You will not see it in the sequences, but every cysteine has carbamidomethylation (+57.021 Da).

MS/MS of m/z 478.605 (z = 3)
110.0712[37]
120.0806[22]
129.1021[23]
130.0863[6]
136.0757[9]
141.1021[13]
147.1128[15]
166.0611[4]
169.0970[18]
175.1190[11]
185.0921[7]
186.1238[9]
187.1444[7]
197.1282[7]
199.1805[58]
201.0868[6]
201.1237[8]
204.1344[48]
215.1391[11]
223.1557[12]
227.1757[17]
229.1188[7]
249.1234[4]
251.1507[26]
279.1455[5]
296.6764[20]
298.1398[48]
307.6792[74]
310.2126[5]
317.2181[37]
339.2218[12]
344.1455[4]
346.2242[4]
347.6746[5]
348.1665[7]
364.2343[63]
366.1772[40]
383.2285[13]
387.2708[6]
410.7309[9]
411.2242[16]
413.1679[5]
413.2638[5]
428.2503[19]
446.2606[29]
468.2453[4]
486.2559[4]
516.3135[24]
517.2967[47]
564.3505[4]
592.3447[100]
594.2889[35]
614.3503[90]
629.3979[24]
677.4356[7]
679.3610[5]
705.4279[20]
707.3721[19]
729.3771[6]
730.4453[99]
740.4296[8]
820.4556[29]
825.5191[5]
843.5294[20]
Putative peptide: IIHIDIDPAEIGK, probability 99%
Mods: none
Formula: C65H108N16O20
Monoisotopic mass: 1432.7926 Da
Explained intensity: 72%
Bonds covered: 10 of 12
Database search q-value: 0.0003
Observed mass: 1432.793 Da
Order not fixed by the main ion series: I4-D5
Fragment assignments:
110.0712[37] "imm. H"
120.0806[22] "unassigned"
129.1021[23] "y(1)-H2O"
130.0863[6] "y(1)-NH3"
136.0757[9] "unassigned"
141.1021[13] "internal PA-CO"
147.1128[15] "y(1)"
166.0611[4] "unassigned"
169.0970[18] "internal PA"
175.1190[11] "unassigned"
185.0921[7] "unassigned"
186.1238[9] "y(2)-H2O"
187.1444[7] "unassigned"
197.1282[7] "unassigned"
199.1805[58] "a(2)"
201.0868[6] "internal AE"
201.1237[8] "internal ID-CO"
204.1344[48] "y(2)"
215.1391[11] "unassigned"
223.1557[12] "internal IH-CO"
227.1757[17] "b(2)"
229.1188[7] "internal ID"
249.1234[4] "unassigned"
251.1507[26] "internal IH"
279.1455[5] "unassigned"
296.6764[20] "b(5) 2+"
298.1398[48] "internal PAE"
307.6792[74] "y(6) 2+"
310.2126[5] "unassigned"
317.2181[37] "y(3)"
339.2218[12] "unassigned"
344.1455[4] "internal DID"
346.2242[4] "b(3)-H2O"
347.6746[5] "unassigned"
348.1665[7] "unassigned"
364.2343[63] "b(3)"
366.1772[40] "internal HID"
383.2285[13] "unassigned"
387.2708[6] "unassigned"
410.7309[9] "b(7) 2+"
411.2242[16] "internal PAEI"
413.1679[5] "internal DPAE"
413.2638[5] "unassigned"
428.2503[19] "y(4)-H2O"
446.2606[29] "y(4)"
468.2453[4] "internal PAEIG"
486.2559[4] "unassigned"
516.3135[24] "unassigned"
517.2967[47] "y(5)"
564.3505[4] "a(5)"
592.3447[100] "b(5)"
594.2889[35] "unassigned"
614.3503[90] "y(6)"
629.3979[24] "unassigned"
677.4356[7] "a(6)"
679.3610[5] "unassigned"
705.4279[20] "b(6)"
707.3721[19] "unassigned"
729.3771[6] "y(7)"
730.4453[99] "unassigned"
740.4296[8] "unassigned"
820.4556[29] "b(7)"
825.5191[5] "unassigned"
843.5294[20] "unassigned"

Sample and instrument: The enzyme used for digestion was trypsin. The mass spectrometer used was Orbitrap Exploris 480, with HCD as the fragmentation method.